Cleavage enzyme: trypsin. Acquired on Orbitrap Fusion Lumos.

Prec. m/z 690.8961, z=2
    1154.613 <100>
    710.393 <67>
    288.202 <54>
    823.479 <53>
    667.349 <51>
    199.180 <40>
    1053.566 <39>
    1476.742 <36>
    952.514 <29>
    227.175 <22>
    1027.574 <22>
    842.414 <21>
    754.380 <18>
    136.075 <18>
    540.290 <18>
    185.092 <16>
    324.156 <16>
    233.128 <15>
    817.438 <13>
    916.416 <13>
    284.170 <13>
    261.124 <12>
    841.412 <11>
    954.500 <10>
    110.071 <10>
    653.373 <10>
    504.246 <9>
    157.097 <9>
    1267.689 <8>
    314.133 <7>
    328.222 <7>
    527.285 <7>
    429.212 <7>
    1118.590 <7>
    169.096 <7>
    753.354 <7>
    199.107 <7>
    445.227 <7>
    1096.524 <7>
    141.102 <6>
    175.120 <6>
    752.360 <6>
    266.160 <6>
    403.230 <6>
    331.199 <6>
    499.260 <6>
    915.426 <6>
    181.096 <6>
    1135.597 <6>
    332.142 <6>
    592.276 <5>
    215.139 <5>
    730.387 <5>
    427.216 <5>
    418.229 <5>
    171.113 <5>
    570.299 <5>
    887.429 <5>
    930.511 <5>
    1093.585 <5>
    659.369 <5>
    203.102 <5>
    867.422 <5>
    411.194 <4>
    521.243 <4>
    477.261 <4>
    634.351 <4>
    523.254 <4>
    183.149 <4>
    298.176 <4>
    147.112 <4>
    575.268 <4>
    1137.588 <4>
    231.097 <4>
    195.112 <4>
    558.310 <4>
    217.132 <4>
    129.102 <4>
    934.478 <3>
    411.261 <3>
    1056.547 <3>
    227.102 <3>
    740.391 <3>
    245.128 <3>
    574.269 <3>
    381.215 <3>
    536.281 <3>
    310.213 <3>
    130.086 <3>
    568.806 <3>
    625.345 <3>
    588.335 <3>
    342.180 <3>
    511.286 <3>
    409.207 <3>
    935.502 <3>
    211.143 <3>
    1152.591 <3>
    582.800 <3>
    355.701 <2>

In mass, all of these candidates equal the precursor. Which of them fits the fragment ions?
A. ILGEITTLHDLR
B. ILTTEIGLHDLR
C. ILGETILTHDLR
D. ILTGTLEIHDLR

Choose B, ILTTEIGLHDLR. Totals of matched b and y ions: 10 for A, 18 for B, 9 for C and 13 for D.

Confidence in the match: 0.99
Peaks accounted for: {"H immonium": 110.071, "int IG": 171.113, "y(1)": 175.120, "int TT-H2O": 185.092, "a(2)": 199.180, "int TT": 203.102, "int LT": 215.139, "b(2)": 227.175, "int TE": 231.097, "y(2)": 288.202, "b(3)-H2O": 310.213, "int TTE-H2O": 314.133, "b(3)": 328.222, "int TTE": 332.142, "y(6) 2+": 355.701, "y(3)": 403.230, "b(4)-H2O": 411.261, "int LTTE": 445.227, "y(4)-NH3": 523.254, "y(9) 2+": 527.285, "y(4)": 540.290, "b(5)": 558.310, "y(10)-H2O 2+": 568.806, "y(11)-H2O 2+": 625.345, "y(11) 2+": 634.351, "y(5)": 653.373, "y(6)": 710.393, "y(7)": 823.479, "y(8)-NH3": 935.502, "y(8)": 952.514, "y(9)": 1053.566, "b(10)": 1093.585, "y(10)-NH3": 1137.588, "y(10)": 1154.613, "y(11)": 1267.689}